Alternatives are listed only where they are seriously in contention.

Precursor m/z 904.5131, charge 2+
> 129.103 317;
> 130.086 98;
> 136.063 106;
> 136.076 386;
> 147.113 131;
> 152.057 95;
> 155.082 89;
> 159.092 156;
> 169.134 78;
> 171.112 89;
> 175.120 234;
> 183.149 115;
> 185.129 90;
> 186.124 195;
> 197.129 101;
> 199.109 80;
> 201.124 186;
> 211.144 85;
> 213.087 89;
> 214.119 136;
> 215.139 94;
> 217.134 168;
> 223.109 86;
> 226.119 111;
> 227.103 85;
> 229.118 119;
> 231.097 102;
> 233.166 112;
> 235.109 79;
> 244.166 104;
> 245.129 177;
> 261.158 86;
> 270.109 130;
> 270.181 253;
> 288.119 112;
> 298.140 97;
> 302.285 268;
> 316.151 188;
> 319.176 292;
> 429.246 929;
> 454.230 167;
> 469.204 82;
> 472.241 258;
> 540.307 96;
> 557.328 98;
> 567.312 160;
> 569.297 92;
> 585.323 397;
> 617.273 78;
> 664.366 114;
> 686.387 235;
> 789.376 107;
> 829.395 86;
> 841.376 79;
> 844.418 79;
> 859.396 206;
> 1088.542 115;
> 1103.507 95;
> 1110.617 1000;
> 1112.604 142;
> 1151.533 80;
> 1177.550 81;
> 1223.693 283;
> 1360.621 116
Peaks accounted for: 129.10 is a2, 130.09 is y1-NH3, 147.11 is y1, 186.12 is y2-H2O, 270.18 is b3, 298.14 is int(ISD-H2O), 316.15 is int(ISD), 429.25 is y4, 454.23 is b5-H2O, 472.24 is b5, 557.33 is a6, 567.31 is b6-H2O, 569.30 is int(PDLVGS), 585.32 is b6, 686.39 is y7, 1110.62 is y11, 1223.69 is y12
Hits:
  GVISDILPDLVGSLPQGK (90%)
Share of listed intensity explained: 46%
Bonds covered: 7 of 17
Stretches of unproven order: G1-I3, S4-D5, P8-V11, G12-L14, P15-G17

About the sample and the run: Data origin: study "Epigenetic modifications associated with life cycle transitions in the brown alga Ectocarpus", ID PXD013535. Species sampled: Ectocarpus siliculosus. The sample: strain: Ec32; material: histones from isolated nuclei; extract: acid-extracted histones, SDS-PAGE gel band, protease digest. Protein cleavage by trypsin. Fragment spectra were generated by HCD and measured on Q Exactive HF-X.